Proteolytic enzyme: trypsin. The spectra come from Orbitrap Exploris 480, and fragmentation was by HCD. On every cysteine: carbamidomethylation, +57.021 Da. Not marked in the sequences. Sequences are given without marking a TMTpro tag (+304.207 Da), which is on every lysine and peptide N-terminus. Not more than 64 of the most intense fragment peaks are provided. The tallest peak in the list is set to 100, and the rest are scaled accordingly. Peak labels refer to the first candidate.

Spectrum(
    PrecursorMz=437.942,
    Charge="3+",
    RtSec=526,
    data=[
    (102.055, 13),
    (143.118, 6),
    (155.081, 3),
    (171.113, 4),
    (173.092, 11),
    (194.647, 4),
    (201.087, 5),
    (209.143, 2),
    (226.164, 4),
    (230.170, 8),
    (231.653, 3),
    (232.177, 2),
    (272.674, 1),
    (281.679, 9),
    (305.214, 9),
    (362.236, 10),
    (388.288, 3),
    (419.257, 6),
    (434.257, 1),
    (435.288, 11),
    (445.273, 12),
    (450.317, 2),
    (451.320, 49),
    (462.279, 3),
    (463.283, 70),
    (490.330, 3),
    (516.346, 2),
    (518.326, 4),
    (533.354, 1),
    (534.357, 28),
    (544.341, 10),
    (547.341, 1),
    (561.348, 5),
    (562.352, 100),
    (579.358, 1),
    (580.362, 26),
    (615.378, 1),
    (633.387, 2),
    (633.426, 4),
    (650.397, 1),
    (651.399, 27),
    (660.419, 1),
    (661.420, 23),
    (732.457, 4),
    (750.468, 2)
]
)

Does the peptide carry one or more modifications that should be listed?
No, none.

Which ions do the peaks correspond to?
451.320 (y(1) +K), 226.164 (y(1) 2+), 580.362 (y(2) +E), 651.399 (y(3) +A), 750.468 (y(4) +V), 362.236 (b(1) +G), 463.283 (b(2) +T), 562.352 (b(3) +V), 661.420 (b(4) +V), 732.457 (b(5) +A), 281.679 (y(2)-H2O 2+), 633.387 (y(3)-H2O), 445.273 (b(2)-H2O), 544.341 (b(3)-H2O), 435.288 (a(2)), 534.357 (a(3)), 633.426 (a(4)), 143.118 (VA-CO internal), 171.113 (VA internal), 173.092 (AE-CO internal), 201.087 (AE internal), 102.055 (imm. E), 305.214 (tag ion)

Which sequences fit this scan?
1) GTVVAEK (prob. 99%)

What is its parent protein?
Coronin-1A (Coro1a, O89053), residues 208 to 214.

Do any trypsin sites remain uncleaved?
Count: 0.

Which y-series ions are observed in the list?
y1, y2, y3 and y4.